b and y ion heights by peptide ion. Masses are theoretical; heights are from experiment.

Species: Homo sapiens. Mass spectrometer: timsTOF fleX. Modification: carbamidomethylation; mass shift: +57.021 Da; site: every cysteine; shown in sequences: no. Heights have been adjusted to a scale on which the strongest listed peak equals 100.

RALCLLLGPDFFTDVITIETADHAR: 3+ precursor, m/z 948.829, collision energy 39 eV
1403.750,72 <b12>
1023.558,32 <b18 2+>
1013.501,41 <y9>
912.453,88 <y8>
840.512,49 <b7>
799.369,60 <y7>
727.428,100 <b6>
670.327,68 <y6>
501.260,89 <b4>
420.760,68 <b7 2+>

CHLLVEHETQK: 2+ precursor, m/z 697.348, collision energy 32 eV
1096.600,82 <y9>
983.516,29 <y8>
870.432,68 <y7>
771.363,100 <y6>
623.333,38 <b5>
411.181,52 <b3>
376.219,64 <y3>

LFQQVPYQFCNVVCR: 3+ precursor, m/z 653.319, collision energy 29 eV
1151.588,28 <b9>
1082.487,58 <y8>
954.428,73 <y7>
807.360,58 <y6>
671.805,94 <y10 2+>
647.329,91 <y5>
616.345,80 <b5>
517.277,66 <b4>
335.150,100 <y2>

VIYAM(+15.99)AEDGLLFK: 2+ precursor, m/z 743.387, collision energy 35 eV
1273.613,65 <y11>
1192.592,26 <b11>
1110.550,80 <y10>
1039.513,51 <y9>
966.424,10 <b9>
892.477,81 <y8>
821.440,100 <y7>
692.398,92 <y6>
594.296,63 <b5>
577.371,49 <y5>
447.260,76 <b4>
407.265,39 <y3>
376.223,50 <b3>

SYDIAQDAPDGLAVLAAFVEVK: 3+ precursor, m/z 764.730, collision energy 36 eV
1416.664,58 <b14>
1317.596,22 <b13>
1246.559,34 <b12>
1133.475,41 <b11>
1046.625,37 <y10>
975.587,53 <y9>
907.488,61 <y18 2+>
876.519,100 <y8>
864.373,15 <b8>
793.336,25 <b7>
763.435,64 <y7>
750.427,58 <y15 2+>
714.909,42 <y14 2+>
692.398,39 <y6>
678.309,54 <b6>
666.382,25 <y13 2+>
621.361,47 <y5>
550.251,28 <b5>
523.816,53 <y10 2+>
488.297,85 <y9 2+>
479.214,61 <b4>
474.292,45 <y4>
438.763,70 <y8 2+>
375.224,45 <y3>
366.130,37 <b3>

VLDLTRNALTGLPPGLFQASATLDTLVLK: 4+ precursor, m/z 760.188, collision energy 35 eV
1259.721,25 <y12>
1131.662,53 <y11>
1060.625,33 <y10>
954.041,49 <b18 2+>
902.556,56 <y8>
886.004,19 <y17 2+>
801.508,41 <y7>
760.440,39 <y14 2+>
688.424,100 <y6>
573.397,61 <y5>

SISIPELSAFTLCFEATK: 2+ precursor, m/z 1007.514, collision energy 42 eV
1613.788,34 <y14>
1387.693,7 <y12>
1274.609,34 <y11>
1259.688,25 <b12>
1187.577,30 <y10>
1146.604,29 <b11>
1116.539,34 <y9>
1045.556,33 <b10>
969.471,37 <y8>
898.488,55 <b9>
868.423,37 <y7>
827.451,28 <b8>
755.339,39 <y6>
740.419,60 <b7>
627.335,56 <b6>
595.309,36 <y5>
498.292,42 <b5>
448.240,25 <y4>
401.239,100 <b4>
288.155,44 <b3>

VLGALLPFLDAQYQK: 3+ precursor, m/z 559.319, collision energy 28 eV
1109.563,60 <y9>
1012.510,99 <y8>
865.441,49 <y7>
811.508,50 <b8>
752.357,76 <y6>
637.330,67 <y5>
567.386,78 <b6>
566.293,59 <y4>
555.285,100 <y9 2+>